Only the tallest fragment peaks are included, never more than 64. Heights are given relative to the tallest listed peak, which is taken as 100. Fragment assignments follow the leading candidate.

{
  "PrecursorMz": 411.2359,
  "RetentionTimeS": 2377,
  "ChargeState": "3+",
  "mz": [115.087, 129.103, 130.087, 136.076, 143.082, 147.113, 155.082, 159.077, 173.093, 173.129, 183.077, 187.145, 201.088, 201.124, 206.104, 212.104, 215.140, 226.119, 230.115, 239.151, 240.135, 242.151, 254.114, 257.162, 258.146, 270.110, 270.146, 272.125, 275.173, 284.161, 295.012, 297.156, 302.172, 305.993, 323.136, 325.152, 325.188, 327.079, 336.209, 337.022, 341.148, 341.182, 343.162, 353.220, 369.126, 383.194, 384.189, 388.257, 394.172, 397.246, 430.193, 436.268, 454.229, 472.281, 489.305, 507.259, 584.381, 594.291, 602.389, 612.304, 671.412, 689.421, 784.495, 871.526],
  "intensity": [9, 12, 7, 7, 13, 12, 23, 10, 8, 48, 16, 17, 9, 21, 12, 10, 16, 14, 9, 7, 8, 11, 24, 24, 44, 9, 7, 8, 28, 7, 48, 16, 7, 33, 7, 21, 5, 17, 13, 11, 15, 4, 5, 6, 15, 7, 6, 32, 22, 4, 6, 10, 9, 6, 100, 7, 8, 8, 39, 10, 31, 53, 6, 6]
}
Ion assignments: 147.113: y1, 275.173: y2, 388.257: y3, 489.305: y4, 602.389: y5, 689.421: y6, 201.088: b2, 272.125: b3, 343.162: b4, 430.193: b5, 129.103: y1-H2O, 130.087: y1-NH3, 257.162: y2-H2O, 258.146: y2-NH3, 472.281: y4-NH3, 584.381: y5-H2O, 671.412: y6-H2O, 336.209: y6-H2O++, 784.495: y7-H2O, 871.526: y8-H2O, 436.268: y8-H2O++, 183.077: b2-H2O, 254.114: b3-H2O, 325.152: b4-H2O, 612.304: b7-H2O, 173.093: a2, 115.087: int. AA-CO, 143.082: int. AA, 159.077: int. AS, 173.129: int. SL-CO, 187.145: int. LT-CO, 201.124: int. SL, 212.104: int. AAS-H2O, 215.140: int. LT, 230.115: int. AAS, 242.151: int. LQ, 284.161: int. SLT-H2O, 302.172: int. SLT
Candidate peptides:
#1 EAAASLSLTLQK | 0.99
PTMs: none; Chemical formula: C53H94N14O19; Mass error: +3.2 ppm; Source protein: SUN domain-containing protein 2 (SUN2, Q9UH99); Position in protein: 506-517

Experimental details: Sample source (organism): Homo sapiens. Digest: trypsin. Method used for fragmentation: HCD.